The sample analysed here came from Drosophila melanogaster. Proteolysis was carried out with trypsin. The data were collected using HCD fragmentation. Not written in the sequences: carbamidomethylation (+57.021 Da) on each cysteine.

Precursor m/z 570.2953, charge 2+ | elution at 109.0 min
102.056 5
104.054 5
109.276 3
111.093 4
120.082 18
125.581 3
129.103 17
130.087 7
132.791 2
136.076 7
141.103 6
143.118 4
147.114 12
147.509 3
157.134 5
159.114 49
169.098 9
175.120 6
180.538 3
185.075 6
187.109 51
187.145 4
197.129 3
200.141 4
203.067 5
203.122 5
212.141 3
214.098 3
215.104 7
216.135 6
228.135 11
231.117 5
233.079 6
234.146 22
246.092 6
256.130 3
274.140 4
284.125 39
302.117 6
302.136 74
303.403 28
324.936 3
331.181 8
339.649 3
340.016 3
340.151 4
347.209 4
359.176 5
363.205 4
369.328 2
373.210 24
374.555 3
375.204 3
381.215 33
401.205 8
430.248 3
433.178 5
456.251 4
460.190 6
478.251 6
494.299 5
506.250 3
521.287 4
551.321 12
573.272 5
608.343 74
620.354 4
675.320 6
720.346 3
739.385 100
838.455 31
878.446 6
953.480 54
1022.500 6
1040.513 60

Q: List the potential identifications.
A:
- VSDVMGGLFSK	99%

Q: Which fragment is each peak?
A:
y1 147.114
y2 234.146
y3 381.215
y4 494.299
y5 551.321
y6 608.343
y7 739.385
y8 838.455
y9 953.480
y10 1040.513
b2 187.109
b3 302.136
b4 401.205
y1-H2O 129.103
y1-NH3 130.087
y2-H2O 216.135
y3-H2O 363.205
y10-H2O 1022.500
b2-H2O 169.098
b3-H2O 284.125
a2 159.114
a3 274.140
a4 373.210
internal SD 203.067
internal VM-CO 203.122
internal DV 215.104
internal GGL 228.135
internal VM 231.117
internal MGG 246.092
internal MGGL 359.176
internal GGLF 375.204
internal SDVM 433.178
imm(M) 104.054
imm(F) 120.082

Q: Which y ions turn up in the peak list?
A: y1, y2, y3, y4, y5, y6, y7, y8, y9 and y10.

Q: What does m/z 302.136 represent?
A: m/z 302.136 is assigned as b3, that is, the first 3 residues (VSD), charge 1+.